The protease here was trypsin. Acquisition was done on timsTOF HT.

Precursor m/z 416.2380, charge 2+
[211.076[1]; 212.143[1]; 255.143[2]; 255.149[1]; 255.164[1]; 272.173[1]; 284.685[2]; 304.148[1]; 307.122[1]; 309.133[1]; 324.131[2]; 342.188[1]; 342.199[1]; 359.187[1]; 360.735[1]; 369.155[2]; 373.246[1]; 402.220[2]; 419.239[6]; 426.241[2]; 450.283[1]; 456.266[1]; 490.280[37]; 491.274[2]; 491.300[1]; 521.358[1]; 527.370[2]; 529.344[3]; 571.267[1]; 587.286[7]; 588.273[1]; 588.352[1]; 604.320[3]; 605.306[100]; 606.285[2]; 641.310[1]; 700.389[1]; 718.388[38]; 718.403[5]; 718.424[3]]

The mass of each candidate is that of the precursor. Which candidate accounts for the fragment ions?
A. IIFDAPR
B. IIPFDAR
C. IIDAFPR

It is C, IIDAFPR. Ion types: b and y; matched: 3 for A, 2 for B and 6 for C.

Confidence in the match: firm
Annotated peaks:
- y2, 272.173
- y3, 419.239
- y4, 490.280
- y5, 605.306
- y6, 718.388
- b3, 342.199
- y2-NH3, 255.143
- y3-NH3, 402.220
- y5-H2O, 587.286
- y5-NH3, 588.273
- y6-H2O, 700.389